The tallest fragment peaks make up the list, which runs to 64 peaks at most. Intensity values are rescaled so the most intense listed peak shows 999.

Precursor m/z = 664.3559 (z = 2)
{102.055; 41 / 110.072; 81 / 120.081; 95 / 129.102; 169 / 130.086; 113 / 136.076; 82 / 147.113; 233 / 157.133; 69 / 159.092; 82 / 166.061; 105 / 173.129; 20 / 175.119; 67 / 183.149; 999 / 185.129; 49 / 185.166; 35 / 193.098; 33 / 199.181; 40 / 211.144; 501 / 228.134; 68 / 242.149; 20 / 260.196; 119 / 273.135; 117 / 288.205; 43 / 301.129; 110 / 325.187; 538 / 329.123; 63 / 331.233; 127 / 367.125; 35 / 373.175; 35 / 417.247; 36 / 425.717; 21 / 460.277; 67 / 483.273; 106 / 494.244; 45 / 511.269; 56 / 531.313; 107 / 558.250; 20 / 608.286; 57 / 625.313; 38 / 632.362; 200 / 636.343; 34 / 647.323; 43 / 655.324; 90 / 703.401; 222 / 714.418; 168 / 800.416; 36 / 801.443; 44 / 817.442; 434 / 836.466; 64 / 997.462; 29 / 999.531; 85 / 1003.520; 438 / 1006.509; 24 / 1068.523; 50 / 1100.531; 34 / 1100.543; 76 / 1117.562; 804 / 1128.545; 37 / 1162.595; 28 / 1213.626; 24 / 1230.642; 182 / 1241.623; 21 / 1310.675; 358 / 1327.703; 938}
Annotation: {"147.113": "y1 +K", "260.196": "y2 +L", "331.233": "y3 +A", "460.277": "y4 +E", "531.313": "y5 +A", "632.362": "y6 +T", "703.401": "y7 +A", "817.442": "y8 +N", "1003.520": "y9 +W", "1117.562": "y10 +N", "1230.642": "y11 +L", "211.144": "b2 +PL", "325.187": "b3 +N", "511.269": "b4 +W", "625.313": "b5 +N", "129.102": "y1-H2O", "130.086": "y1-NH3", "800.416": "y8-NH3", "1100.531": "y10-NH3", "1213.626": "y11-NH3", "494.244": "b4-NH3", "608.286": "b5-NH3", "183.149": "a2", "483.273": "a4", "1327.703": "prec", "157.133": "internal AL-CO", "185.129": "internal AL", "228.134": "internal LN", "273.135": "internal NW-CO", "301.129": "internal NW", "373.175": "internal ATAE", "102.055": "imm(E)", "159.092": "imm(W)"}
Leading candidate: PLNWNATAEALK
Reliability: 99%
Lower-ranked matches: none
Modified residues: none | Chemical formula: C60H94N16O18 | Mass error: +3.0 ppm | Bond coverage: 11 of 11 | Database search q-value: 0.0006 | Observed mass: 1326.697 Da | Cleavage: one end was not made by the enzyme | Residues the ladder does not order: none

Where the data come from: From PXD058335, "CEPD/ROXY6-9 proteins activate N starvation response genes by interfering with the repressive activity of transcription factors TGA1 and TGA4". The sample was obtained from Arabidopsis thaliana. Conditions of this sample: strain: Col-0; material: root; treatment: biotin 150 µM, 1 h; extract: streptavidin pull-down of biotinylated proteins. Proteolysis: trypsin. Spectrometer: Q Exactive HF. Note that fragments of known charge are reported as if singly charged.